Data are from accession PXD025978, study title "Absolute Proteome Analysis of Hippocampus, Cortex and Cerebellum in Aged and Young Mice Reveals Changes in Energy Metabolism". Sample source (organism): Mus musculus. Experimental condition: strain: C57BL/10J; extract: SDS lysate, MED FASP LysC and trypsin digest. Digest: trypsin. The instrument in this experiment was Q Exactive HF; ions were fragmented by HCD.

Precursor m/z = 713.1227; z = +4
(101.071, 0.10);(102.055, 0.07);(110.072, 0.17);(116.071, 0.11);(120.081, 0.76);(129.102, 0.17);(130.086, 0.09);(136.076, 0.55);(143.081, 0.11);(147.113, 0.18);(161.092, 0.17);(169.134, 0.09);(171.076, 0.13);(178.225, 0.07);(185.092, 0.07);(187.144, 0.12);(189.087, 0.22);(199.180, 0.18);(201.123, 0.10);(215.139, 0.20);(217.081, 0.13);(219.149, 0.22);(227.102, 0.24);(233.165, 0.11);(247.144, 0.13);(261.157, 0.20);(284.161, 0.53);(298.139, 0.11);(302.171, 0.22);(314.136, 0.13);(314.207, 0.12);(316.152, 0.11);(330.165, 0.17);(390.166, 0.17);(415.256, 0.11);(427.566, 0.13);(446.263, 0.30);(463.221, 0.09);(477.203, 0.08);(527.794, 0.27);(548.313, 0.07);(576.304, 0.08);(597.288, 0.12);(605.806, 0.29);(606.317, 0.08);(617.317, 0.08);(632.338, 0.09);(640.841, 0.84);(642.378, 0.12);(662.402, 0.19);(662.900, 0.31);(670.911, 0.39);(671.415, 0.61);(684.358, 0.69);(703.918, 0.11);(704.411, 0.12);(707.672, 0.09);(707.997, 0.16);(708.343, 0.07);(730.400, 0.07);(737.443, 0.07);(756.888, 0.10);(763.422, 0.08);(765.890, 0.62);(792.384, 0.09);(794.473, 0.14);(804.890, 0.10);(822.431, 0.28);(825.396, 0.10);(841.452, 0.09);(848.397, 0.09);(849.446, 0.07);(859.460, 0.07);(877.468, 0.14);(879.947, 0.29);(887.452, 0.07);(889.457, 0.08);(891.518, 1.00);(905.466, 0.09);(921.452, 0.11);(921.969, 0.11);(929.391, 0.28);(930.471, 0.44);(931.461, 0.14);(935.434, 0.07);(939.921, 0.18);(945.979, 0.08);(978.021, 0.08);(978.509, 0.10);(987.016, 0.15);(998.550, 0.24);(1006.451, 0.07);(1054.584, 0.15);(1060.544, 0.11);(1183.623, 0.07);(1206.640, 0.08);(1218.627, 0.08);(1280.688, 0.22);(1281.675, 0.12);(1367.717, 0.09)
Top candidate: STLIN[+0.9840]SLFLTDLYSPEYPGPSHRIK - probable
Modifications: deamidation on N5
Molecular formula: C131H201N31O40
Error: -1.1 ppm
Explained intensity: 63%
Backbone bonds with an ion: 18 of 24
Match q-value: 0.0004
From protein: Septin-7 (Septin7, O55131)
Stretches of unproven order: S1-T2, N5-S6, P20-I24
Fragment assignments: 147.113 is y1 +K, 737.443 is y6, 794.473 is y7 +G, 891.518 is y8 +P, 446.263 is y8^2+, 1054.584 is y9 +Y, 527.794 is y9^2+, 1183.623 is y10 +E, 1280.688 is y11 +P, 640.841 is y11^2+, 427.566 is y11^3+, 1367.717 is y12 +S, 684.358 is y12^2+, 765.890 is y13^2+ +Y, 822.431 is y14^2+ +L, 879.947 is y15^2+ +D, 930.471 is y16^2+ +T, 987.016 is y17^2+ +L, 1060.544 is y18^2+ +F, 189.087 is b2 +ST, 302.171 is b3 +L, 415.256 is b4 +I, 617.317 is b6 +N[+0.9840]S, 730.400 is b7 +L, 877.468 is b8 +F, 129.102 is y1-18, 130.086 is y1-17, 756.888 is y13-18^2+, 978.509 is y17-17^2+, 171.076 is b2-18, 284.161 is b3-18, 859.460 is b8-18, 161.092 is a2, 185.092 is SP internal, 187.144 is TL-28 internal, 201.123 is SL internal, 215.139 is TL internal, 217.081 is TD internal, 227.102 is PE internal, 298.139 is IN[+0.9840]S-18 internal, 314.136 is SPE internal, 316.152 is IN[+0.9840]S internal, 330.165 is LTD internal, 390.166 is PEY internal, 463.221 is N[+0.9840]SLF internal, 477.203 is YSPE internal, 102.055 is Imm-E, 110.072 is Imm-H, 120.081 is Imm-F, 136.076 is Imm-Y